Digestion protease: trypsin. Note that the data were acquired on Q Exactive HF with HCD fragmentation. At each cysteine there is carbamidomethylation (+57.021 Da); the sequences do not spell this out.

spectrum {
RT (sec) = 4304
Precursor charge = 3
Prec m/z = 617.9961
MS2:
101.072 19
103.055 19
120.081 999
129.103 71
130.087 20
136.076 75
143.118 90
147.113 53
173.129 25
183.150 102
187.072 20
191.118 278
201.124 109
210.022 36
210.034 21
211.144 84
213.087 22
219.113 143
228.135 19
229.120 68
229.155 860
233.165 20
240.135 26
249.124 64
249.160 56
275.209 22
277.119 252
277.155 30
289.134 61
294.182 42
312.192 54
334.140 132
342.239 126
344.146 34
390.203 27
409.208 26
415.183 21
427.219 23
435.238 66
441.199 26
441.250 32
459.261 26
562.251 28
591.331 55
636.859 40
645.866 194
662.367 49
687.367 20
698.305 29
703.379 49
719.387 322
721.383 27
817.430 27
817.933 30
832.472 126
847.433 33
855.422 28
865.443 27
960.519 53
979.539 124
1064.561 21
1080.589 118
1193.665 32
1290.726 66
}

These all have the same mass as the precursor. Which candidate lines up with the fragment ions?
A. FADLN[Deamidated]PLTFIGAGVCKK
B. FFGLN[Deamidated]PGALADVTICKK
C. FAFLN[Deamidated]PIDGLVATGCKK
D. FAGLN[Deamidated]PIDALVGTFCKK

Result: A, FADLN[Deamidated]PLTFIGAGVCKK.

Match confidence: confident, 99%
Ions assigned: imm. F (120.081); y1-H2O+ (129.103); y1-NH3+ (130.087); y1+ (147.113); internal PL-CO (183.150); internal AD (187.072); a2+ (191.118); internal DL-CO (201.124); internal PL (211.144); internal N[Deamidated]P (213.087); b2+ (219.113); internal AGV (228.135); internal DL (229.120); internal TF (249.124); y2+ (275.209); internal CK (289.134); internal PLT-H2O (294.182); internal PLT (312.192); b3+ (334.140); internal DLN[Deamidated] (344.146); internal ADLN[Deamidated] (415.183); internal N[Deamidated]PLT (427.219); y3+ (435.238); internal DLN[Deamidated]P (441.199); internal PLTF (459.261); b5+ (562.251); y5+ (591.331); y12-H2O++ (636.859); y12++ (645.866); y6+ (662.367); y13++ (703.379); y7+ (719.387); y15++ (817.430); y15++ isotope (817.933); y8+ (832.472); b8-H2O+ (855.422); y9+ (979.539); y10+ (1080.589); y11+ (1193.665); y12+ (1290.726)